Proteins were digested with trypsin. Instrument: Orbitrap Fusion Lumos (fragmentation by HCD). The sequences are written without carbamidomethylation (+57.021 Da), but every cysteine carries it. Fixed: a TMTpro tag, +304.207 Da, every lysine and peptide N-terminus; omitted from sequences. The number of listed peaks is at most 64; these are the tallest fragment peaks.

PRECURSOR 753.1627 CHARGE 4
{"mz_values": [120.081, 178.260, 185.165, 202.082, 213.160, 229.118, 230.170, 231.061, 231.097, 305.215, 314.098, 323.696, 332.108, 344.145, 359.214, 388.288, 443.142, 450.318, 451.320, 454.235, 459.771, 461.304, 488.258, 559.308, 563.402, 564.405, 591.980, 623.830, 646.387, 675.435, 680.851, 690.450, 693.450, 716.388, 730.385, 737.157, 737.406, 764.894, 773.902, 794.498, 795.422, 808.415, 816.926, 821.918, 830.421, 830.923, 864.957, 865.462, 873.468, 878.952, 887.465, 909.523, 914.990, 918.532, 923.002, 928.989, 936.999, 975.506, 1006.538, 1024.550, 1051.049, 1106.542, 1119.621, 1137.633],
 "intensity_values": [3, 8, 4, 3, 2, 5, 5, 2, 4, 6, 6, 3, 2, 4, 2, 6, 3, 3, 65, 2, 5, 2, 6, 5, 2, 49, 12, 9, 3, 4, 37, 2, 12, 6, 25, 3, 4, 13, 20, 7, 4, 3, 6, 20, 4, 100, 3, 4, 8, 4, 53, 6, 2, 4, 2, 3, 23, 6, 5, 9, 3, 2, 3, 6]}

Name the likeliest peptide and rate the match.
{"WRVENQENVSNLVIDDTELK": "confident, 99%"}

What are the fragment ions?
int LV-CO 185.165, int SN 202.082, int LV 213.160, int VE 229.118, int DD 231.061, int TE 231.097, whole tag 305.215, int DDT-H2O 314.098, int DDT 332.108, int IDD 344.145, y1+ 451.320, b6++ 559.308, y2+ 564.405, b7++ 623.830, y3-H2O+ 675.435, b8++ 680.851, y3+ 693.450, b9++ 730.385, b10-H2O++ 764.894, b10++ 773.902, y4+ 794.498, b11-H2O++ 821.918, b11++ 830.923, b12-NH3++ 878.952, b12++ 887.465, y5+ 909.523, b13++ 936.999, y6-H2O+ 1006.538, y6+ 1024.550, b15++ 1051.049, y7-H2O+ 1119.621, y7+ 1137.633